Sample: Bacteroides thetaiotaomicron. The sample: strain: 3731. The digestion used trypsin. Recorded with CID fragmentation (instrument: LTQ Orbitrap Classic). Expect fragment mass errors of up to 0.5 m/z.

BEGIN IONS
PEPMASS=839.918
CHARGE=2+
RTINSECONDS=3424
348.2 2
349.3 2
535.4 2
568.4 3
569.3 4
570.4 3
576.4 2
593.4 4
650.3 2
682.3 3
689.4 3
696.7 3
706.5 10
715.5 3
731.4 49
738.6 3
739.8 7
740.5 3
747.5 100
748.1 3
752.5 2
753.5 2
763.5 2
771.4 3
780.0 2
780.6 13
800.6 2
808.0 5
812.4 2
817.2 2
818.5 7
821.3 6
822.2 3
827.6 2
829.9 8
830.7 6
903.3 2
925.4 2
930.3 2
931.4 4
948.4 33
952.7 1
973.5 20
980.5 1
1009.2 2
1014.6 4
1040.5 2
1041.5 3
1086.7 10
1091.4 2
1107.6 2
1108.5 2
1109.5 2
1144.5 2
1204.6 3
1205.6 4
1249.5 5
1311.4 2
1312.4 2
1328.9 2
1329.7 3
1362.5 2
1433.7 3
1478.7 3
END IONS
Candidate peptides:
1) ANPM[+15.9949]YLELPVM[+15.9949]AAAR (confidence 99%)
Explained intensity: 62%
Observed mass: 1677.821 Da
Peaks accounted for: y5 (535.4) | b5-NH3 (576.4) | b5 (593.4) | b6-NH3 (689.4) | b6 (706.5) | y7 (731.4) | y13^2+ (747.5) | b7-NH3 (818.5) | b8-NH3 (931.4) | b8 (948.4) | y9 (973.5) | y10 (1086.7) | b10 (1144.5) | b13 (1433.7)